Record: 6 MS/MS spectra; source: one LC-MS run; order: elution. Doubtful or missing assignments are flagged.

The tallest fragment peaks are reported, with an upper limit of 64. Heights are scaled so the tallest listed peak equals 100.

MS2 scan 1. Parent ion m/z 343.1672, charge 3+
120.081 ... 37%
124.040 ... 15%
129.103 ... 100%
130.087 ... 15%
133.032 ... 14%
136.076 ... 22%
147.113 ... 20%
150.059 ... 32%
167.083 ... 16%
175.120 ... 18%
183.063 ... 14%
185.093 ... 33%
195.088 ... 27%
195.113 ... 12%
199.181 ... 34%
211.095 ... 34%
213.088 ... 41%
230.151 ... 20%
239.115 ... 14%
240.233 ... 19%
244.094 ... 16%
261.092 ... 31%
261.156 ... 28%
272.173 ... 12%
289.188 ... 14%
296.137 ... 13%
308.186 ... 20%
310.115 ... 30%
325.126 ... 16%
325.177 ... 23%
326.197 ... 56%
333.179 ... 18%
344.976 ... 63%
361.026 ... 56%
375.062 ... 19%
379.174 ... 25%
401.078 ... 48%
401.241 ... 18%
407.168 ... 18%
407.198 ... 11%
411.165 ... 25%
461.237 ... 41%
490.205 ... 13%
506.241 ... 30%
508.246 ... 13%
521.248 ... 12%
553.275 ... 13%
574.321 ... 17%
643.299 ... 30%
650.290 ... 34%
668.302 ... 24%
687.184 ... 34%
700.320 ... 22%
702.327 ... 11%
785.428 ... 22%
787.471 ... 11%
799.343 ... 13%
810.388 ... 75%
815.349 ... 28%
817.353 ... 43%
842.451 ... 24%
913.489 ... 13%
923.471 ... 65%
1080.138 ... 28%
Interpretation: IPDGHTKEM (high)
PTMs: none | Chemical formula: C43H70N12O15S | Monoisotopic mass: 1026.4804 Da | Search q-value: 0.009 | Observed mass: 1026.480 Da
Peak annotations:
120.081 ... 37% [?]
124.040 ... 15% [?]
129.103 ... 100% [?]
130.087 ... 15% [?]
133.032 ... 14% [?]
136.076 ... 22% [?]
147.113 ... 20% [?]
150.059 ... 32% [y1]
167.083 ... 16% [?]
175.120 ... 18% [?]
183.063 ... 14% [?]
185.093 ... 33% [?]
195.088 ... 27% [?]
195.113 ... 12% [?]
199.181 ... 34% [?]
211.095 ... 34% [?]
213.088 ... 41% [?]
230.151 ... 20% [?]
239.115 ... 14% [?]
240.233 ... 19% [?]
244.094 ... 16% [?]
261.092 ... 31% [y2-H2O]
261.156 ... 28% [?]
272.173 ... 12% [?]
289.188 ... 14% [?]
296.137 ... 13% [?]
308.186 ... 20% [?]
310.115 ... 30% [?]
325.126 ... 16% [?]
325.177 ... 23% [?]
326.197 ... 56% [?]
333.179 ... 18% [?]
344.976 ... 63% [?]
361.026 ... 56% [?]
375.062 ... 19% [?]
379.174 ... 25% [?]
401.078 ... 48% [?]
401.241 ... 18% [?]
407.168 ... 18% [?]
407.198 ... 11% [y3]
411.165 ... 25% [?]
461.237 ... 41% [?]
490.205 ... 13% [?]
506.241 ... 30% [?]
508.246 ... 13% [y4]
521.248 ... 12% [?]
553.275 ... 13% [?]
574.321 ... 17% [?]
643.299 ... 30% [?]
650.290 ... 34% [?]
668.302 ... 24% [?]
687.184 ... 34% [?]
700.320 ... 22% [?]
702.327 ... 11% [y6]
785.428 ... 22% [?]
787.471 ... 11% [?]
799.343 ... 13% [y7-H2O]
810.388 ... 75% [?]
815.349 ... 28% [?]
817.353 ... 43% [y7]
842.451 ... 24% [?]
913.489 ... 13% [?]
923.471 ... 65% [?]
1080.138 ... 28% [?]

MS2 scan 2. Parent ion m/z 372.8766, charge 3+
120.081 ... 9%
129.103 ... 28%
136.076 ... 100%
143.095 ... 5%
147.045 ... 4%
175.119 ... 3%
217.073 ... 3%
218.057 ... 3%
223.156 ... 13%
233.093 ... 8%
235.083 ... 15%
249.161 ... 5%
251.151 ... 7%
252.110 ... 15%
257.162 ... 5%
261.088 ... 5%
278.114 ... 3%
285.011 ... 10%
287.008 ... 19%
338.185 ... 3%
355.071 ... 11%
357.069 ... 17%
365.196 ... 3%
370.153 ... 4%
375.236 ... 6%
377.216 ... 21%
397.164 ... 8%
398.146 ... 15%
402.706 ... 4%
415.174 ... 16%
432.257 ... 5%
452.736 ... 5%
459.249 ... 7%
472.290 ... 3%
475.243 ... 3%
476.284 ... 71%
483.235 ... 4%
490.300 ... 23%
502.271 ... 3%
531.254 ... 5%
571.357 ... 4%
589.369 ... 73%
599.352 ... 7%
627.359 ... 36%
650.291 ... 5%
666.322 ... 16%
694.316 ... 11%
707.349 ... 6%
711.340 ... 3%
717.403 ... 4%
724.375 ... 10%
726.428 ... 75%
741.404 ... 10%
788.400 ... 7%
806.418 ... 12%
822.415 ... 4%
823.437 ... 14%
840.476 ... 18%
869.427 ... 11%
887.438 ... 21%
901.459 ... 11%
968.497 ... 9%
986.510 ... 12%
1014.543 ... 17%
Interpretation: IYNHITTRV (very high)
PTMs: none | Chemical formula: C50H81N15O14 | Monoisotopic mass: 1115.6087 Da | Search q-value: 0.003 | Observed mass: 1115.608 Da
Peak annotations:
120.081 ... 9% [?]
129.103 ... 28% [?]
136.076 ... 100% [imm. Y]
143.095 ... 5% [?]
147.045 ... 4% [?]
175.119 ... 3% [?]
217.073 ... 3% [?]
218.057 ... 3% [?]
223.156 ... 13% [internal HI-CO]
233.093 ... 8% [?]
235.083 ... 15% [?]
249.161 ... 5% [a2]
251.151 ... 7% [internal HI]
252.110 ... 15% [internal NH]
257.162 ... 5% [y2-NH3]
261.088 ... 5% [?]
278.114 ... 3% [internal YN]
285.011 ... 10% [?]
287.008 ... 19% [?]
338.185 ... 3% [?]
355.071 ... 11% [?]
357.069 ... 17% [?]
365.196 ... 3% [internal NHI]
370.153 ... 4% [?]
375.236 ... 6% [y3]
377.216 ... 21% [?]
397.164 ... 8% [?]
398.146 ... 15% [?]
402.706 ... 4% [?]
415.174 ... 16% [internal YNH]
432.257 ... 5% [?]
452.736 ... 5% [?]
459.249 ... 7% [?]
472.290 ... 3% [internal ITTR]
475.243 ... 3% [?]
476.284 ... 71% [y4]
483.235 ... 4% [?]
490.300 ... 23% [?]
502.271 ... 3% [y8^2+]
531.254 ... 5% [?]
571.357 ... 4% [y5-H2O]
589.369 ... 73% [y5]
599.352 ... 7% [?]
627.359 ... 36% [?]
650.291 ... 5% [?]
666.322 ... 16% [?]
694.316 ... 11% [?]
707.349 ... 6% [?]
711.340 ... 3% [?]
717.403 ... 4% [?]
724.375 ... 10% [b6-H2O]
726.428 ... 75% [y6]
741.404 ... 10% [?]
788.400 ... 7% [?]
806.418 ... 12% [?]
822.415 ... 4% [?]
823.437 ... 14% [y7-NH3]
840.476 ... 18% [y7]
869.427 ... 11% [?]
887.438 ... 21% [?]
901.459 ... 11% [?]
968.497 ... 9% [?]
986.510 ... 12% [y8-NH3]
1014.543 ... 17% [?]

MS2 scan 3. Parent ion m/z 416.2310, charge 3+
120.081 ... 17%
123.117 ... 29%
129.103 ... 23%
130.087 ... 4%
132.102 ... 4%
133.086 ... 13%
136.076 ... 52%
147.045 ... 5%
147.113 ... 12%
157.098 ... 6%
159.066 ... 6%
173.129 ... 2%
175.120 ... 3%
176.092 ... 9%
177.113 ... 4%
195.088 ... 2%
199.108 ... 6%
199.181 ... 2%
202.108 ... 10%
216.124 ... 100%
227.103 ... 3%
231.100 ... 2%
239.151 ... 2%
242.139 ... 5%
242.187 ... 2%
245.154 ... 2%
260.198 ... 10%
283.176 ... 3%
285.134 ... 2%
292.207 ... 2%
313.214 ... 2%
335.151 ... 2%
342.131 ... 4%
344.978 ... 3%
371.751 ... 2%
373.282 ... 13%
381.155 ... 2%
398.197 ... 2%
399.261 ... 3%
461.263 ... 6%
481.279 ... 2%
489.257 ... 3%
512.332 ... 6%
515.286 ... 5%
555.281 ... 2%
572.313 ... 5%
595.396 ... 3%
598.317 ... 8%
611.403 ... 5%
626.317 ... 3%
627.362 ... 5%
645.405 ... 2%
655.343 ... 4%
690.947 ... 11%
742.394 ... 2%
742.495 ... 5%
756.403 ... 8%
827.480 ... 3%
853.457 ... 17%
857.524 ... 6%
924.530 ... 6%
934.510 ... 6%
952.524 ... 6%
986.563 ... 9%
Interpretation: YPEDVRQKVL (high)
PTMs: none | Chemical formula: C56H91N15O17 | Monoisotopic mass: 1245.6717 Da | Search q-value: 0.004 | Observed mass: 1245.671 Da
Peak annotations:
120.081 ... 17% [?]
123.117 ... 29% [?]
129.103 ... 23% [?]
130.087 ... 4% [?]
132.102 ... 4% [y1]
133.086 ... 13% [?]
136.076 ... 52% [imm. Y]
147.045 ... 5% [?]
147.113 ... 12% [?]
157.098 ... 6% [?]
159.066 ... 6% [?]
173.129 ... 2% [?]
175.120 ... 3% [?]
176.092 ... 9% [?]
177.113 ... 4% [?]
195.088 ... 2% [?]
199.108 ... 6% [?]
199.181 ... 2% [?]
202.108 ... 10% [?]
216.124 ... 100% [?]
227.103 ... 3% [?]
231.100 ... 2% [?]
239.151 ... 2% [?]
242.139 ... 5% [?]
242.187 ... 2% [?]
245.154 ... 2% [?]
260.198 ... 10% [?]
283.176 ... 3% [?]
285.134 ... 2% [?]
292.207 ... 2% [?]
313.214 ... 2% [?]
335.151 ... 2% [?]
342.131 ... 4% [?]
344.978 ... 3% [?]
371.751 ... 2% [y6^2+]
373.282 ... 13% [?]
381.155 ... 2% [?]
398.197 ... 2% [?]
399.261 ... 3% [?]
461.263 ... 6% [?]
481.279 ... 2% [?]
489.257 ... 3% [?]
512.332 ... 6% [?]
515.286 ... 5% [?]
555.281 ... 2% [?]
572.313 ... 5% [?]
595.396 ... 3% [?]
598.317 ... 8% [?]
611.403 ... 5% [?]
626.317 ... 3% [?]
627.362 ... 5% [?]
645.405 ... 2% [?]
655.343 ... 4% [?]
690.947 ... 11% [?]
742.394 ... 2% [?]
742.495 ... 5% [y6]
756.403 ... 8% [?]
827.480 ... 3% [?]
853.457 ... 17% [?]
857.524 ... 6% [y7]
924.530 ... 6% [?]
934.510 ... 6% [?]
952.524 ... 6% [?]
986.563 ... 9% [y8]

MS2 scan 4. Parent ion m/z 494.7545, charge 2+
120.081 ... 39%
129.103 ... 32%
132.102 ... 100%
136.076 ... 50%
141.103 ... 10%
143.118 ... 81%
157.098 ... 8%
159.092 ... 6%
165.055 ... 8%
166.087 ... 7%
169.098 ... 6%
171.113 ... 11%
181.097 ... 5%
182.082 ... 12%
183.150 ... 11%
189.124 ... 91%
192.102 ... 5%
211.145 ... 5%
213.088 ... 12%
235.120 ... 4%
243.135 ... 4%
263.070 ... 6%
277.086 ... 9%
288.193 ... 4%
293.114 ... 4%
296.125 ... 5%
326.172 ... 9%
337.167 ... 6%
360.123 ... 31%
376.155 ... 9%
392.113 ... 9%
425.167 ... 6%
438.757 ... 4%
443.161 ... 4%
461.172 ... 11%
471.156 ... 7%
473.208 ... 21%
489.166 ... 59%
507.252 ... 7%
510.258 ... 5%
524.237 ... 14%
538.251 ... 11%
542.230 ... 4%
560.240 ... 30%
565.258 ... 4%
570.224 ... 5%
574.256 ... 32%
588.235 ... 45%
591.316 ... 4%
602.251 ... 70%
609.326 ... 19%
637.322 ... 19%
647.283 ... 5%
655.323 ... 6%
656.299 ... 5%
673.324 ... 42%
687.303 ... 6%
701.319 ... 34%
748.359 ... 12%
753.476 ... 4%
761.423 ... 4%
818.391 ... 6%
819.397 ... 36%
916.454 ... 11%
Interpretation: LPDM(ox)EVVGL (very high)
PTMs: oxidation on M4 | Chemical formula: C43H73N9O15S | Monoisotopic mass: 987.4947 Da | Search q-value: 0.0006 | Observed mass: 987.494 Da
Peak annotations:
120.081 ... 39% [?]
129.103 ... 32% [?]
132.102 ... 100% [y1]
136.076 ... 50% [?]
141.103 ... 10% [?]
143.118 ... 81% [?]
157.098 ... 8% [?]
159.092 ... 6% [?]
165.055 ... 8% [?]
166.087 ... 7% [?]
169.098 ... 6% [?]
171.113 ... 11% [y2-H2O]
181.097 ... 5% [?]
182.082 ... 12% [?]
183.150 ... 11% [a2]
189.124 ... 91% [y2]
192.102 ... 5% [?]
211.145 ... 5% [b2]
213.088 ... 12% [?]
235.120 ... 4% [?]
243.135 ... 4% [?]
263.070 ... 6% [?]
277.086 ... 9% [?]
288.193 ... 4% [y3]
293.114 ... 4% [?]
296.125 ... 5% [?]
326.172 ... 9% [b3]
337.167 ... 6% [?]
360.123 ... 31% [internal PDM(ox)]
376.155 ... 9% [internal M(ox)EV]
392.113 ... 9% [internal DM(ox)E]
425.167 ... 6% [?]
438.757 ... 4% [?]
443.161 ... 4% [?]
461.172 ... 11% [?]
471.156 ... 7% [?]
473.208 ... 21% [b4]
489.166 ... 59% [internal PDM(ox)E]
507.252 ... 7% [?]
510.258 ... 5% [?]
524.237 ... 14% [?]
538.251 ... 11% [b5-CH4SO]
542.230 ... 4% [?]
560.240 ... 30% [?]
565.258 ... 4% [?]
570.224 ... 5% [?]
574.256 ... 32% [a5]
588.235 ... 45% [internal PDM(ox)EV]
591.316 ... 4% [?]
602.251 ... 70% [b5]
609.326 ... 19% [?]
637.322 ... 19% [b6-CH4SO]
647.283 ... 5% [?]
655.323 ... 6% [?]
656.299 ... 5% [?]
673.324 ... 42% [a6]
687.303 ... 6% [internal PDM(ox)EVV]
701.319 ... 34% [b6]
748.359 ... 12% [?]
753.476 ... 4% [?]
761.423 ... 4% [?]
818.391 ... 6% [?]
819.397 ... 36% [?]
916.454 ... 11% [?]

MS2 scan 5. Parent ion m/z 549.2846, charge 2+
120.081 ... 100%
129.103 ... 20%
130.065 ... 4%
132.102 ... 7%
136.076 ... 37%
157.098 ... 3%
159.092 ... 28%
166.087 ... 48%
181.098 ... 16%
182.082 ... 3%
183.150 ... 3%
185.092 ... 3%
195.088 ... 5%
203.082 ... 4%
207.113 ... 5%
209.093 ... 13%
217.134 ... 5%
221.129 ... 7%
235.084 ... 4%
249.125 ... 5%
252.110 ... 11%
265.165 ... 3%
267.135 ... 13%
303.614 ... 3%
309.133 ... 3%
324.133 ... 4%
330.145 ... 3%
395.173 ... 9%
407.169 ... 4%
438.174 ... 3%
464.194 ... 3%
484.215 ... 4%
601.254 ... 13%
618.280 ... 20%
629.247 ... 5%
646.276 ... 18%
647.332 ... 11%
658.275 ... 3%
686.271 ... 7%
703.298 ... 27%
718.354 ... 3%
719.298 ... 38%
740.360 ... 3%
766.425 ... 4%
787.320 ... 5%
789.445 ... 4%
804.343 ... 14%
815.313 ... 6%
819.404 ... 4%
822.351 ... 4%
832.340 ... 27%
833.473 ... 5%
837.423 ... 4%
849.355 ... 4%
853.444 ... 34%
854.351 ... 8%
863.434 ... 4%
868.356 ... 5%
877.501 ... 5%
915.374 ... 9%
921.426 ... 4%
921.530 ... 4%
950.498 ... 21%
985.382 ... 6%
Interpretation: FPSYRDVTL (low); alternatively FPLM(ox)VLNTF (very low)
More than one peptide fits the precursor and some of the fragments.
Observed mass: 1096.555 Da
Peak annotations (first sequence):
120.081 ... 100% [imm. F]
129.103 ... 20% [?]
130.065 ... 4% [?]
132.102 ... 7% [y1]
136.076 ... 37% [imm. Y]
157.098 ... 3% [?]
159.092 ... 28% [?]
166.087 ... 48% [?]
181.098 ... 16% [?]
182.082 ... 3% [?]
183.150 ... 3% [?]
185.092 ... 3% [?]
195.088 ... 5% [?]
203.082 ... 4% [?]
207.113 ... 5% [?]
209.093 ... 13% [?]
217.134 ... 5% [a2]
221.129 ... 7% [?]
235.084 ... 4% [?]
249.125 ... 5% [?]
252.110 ... 11% [?]
265.165 ... 3% [?]
267.135 ... 13% [?]
303.614 ... 3% [?]
309.133 ... 3% [?]
324.133 ... 4% [?]
330.145 ... 3% [?]
395.173 ... 9% [?]
407.169 ... 4% [?]
438.174 ... 3% [?]
464.194 ... 3% [?]
484.215 ... 4% [?]
601.254 ... 13% [?]
618.280 ... 20% [?]
629.247 ... 5% [?]
646.276 ... 18% [?]
647.332 ... 11% [?]
658.275 ... 3% [?]
686.271 ... 7% [?]
703.298 ... 27% [?]
718.354 ... 3% [internal PSYRDV]
719.298 ... 38% [?]
740.360 ... 3% [?]
766.425 ... 4% [?]
787.320 ... 5% [?]
789.445 ... 4% [?]
804.343 ... 14% [?]
815.313 ... 6% [?]
819.404 ... 4% [?]
822.351 ... 4% [?]
832.340 ... 27% [?]
833.473 ... 5% [?]
837.423 ... 4% [?]
849.355 ... 4% [?]
853.444 ... 34% [y7]
854.351 ... 8% [?]
863.434 ... 4% [?]
868.356 ... 5% [?]
877.501 ... 5% [?]
915.374 ... 9% [?]
921.426 ... 4% [?]
921.530 ... 4% [?]
950.498 ... 21% [y8]
985.382 ... 6% [?]

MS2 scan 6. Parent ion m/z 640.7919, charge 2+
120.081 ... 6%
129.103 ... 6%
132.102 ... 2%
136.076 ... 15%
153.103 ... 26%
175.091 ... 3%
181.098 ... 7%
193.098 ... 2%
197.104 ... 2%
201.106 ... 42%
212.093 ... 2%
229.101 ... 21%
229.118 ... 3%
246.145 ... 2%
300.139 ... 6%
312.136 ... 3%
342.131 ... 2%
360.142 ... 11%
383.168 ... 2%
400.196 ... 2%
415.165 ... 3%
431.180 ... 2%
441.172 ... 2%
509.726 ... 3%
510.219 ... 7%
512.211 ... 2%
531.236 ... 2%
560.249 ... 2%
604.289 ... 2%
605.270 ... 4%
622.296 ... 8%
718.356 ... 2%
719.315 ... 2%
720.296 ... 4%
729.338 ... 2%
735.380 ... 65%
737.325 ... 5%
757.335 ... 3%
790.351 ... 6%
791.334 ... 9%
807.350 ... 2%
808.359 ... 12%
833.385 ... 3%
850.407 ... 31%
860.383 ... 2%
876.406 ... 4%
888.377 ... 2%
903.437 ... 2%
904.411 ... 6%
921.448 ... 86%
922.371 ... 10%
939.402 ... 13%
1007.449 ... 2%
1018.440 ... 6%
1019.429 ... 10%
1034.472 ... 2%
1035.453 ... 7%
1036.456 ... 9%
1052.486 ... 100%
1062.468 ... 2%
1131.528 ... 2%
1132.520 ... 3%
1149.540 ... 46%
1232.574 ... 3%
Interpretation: MPMADGREFNL (very high)
PTMs: none | Chemical formula: C54H85N15O17S2 | Monoisotopic mass: 1279.5689 Da | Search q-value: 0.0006 | Observed mass: 1279.569 Da
Peak annotations:
120.081 ... 6% [imm. F]
129.103 ... 6% [?]
132.102 ... 2% [y1]
136.076 ... 15% [?]
153.103 ... 26% [?]
175.091 ... 3% [?]
181.098 ... 7% [?]
193.098 ... 2% [?]
197.104 ... 2% [?]
201.106 ... 42% [a2]
212.093 ... 2% [?]
229.101 ... 21% [b2]
229.118 ... 3% [y2-NH3]
246.145 ... 2% [y2]
300.139 ... 6% [internal PMA]
312.136 ... 3% [?]
342.131 ... 2% [b3-H2O]
360.142 ... 11% [b3]
383.168 ... 2% [?]
400.196 ... 2% [internal ADGR]
415.165 ... 3% [internal PMAD]
431.180 ... 2% [b4]
441.172 ... 2% [?]
509.726 ... 3% [?]
510.219 ... 7% [?]
512.211 ... 2% [?]
531.236 ... 2% [?]
560.249 ... 2% [?]
604.289 ... 2% [?]
605.270 ... 4% [?]
622.296 ... 8% [?]
718.356 ... 2% [y6-NH3]
719.315 ... 2% [?]
720.296 ... 4% [?]
729.338 ... 2% [?]
735.380 ... 65% [y6]
737.325 ... 5% [?]
757.335 ... 3% [?]
790.351 ... 6% [?]
791.334 ... 9% [?]
807.350 ... 2% [?]
808.359 ... 12% [?]
833.385 ... 3% [y7-NH3]
850.407 ... 31% [y7]
860.383 ... 2% [a8]
876.406 ... 4% [?]
888.377 ... 2% [b8]
903.437 ... 2% [y8-H2O]
904.411 ... 6% [y8-NH3]
921.448 ... 86% [y8]
922.371 ... 10% [?]
939.402 ... 13% [?]
1007.449 ... 2% [?]
1018.440 ... 6% [?]
1019.429 ... 10% [?]
1034.472 ... 2% [y9-H2O]
1035.453 ... 7% [?]
1036.456 ... 9% [?]
1052.486 ... 100% [y9]
1062.468 ... 2% [?]
1131.528 ... 2% [y10-H2O]
1132.520 ... 3% [y10-NH3]
1149.540 ... 46% [y10]
1232.574 ... 3% [?]

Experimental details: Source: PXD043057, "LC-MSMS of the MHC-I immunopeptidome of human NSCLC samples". The analysed material came from Homo sapiens. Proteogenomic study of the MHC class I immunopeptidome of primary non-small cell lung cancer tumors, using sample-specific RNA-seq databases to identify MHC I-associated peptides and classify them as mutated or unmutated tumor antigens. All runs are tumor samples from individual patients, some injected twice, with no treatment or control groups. Conditions of this sample: material: lung tumor tissue; clinical group: non-small cell lung carcinoma; extract: MHC class I immunoprecipitation (W6/32), eluted peptides. A protease was not used on the sample before the peptides were measured. The spectra were recorded on orbitrap.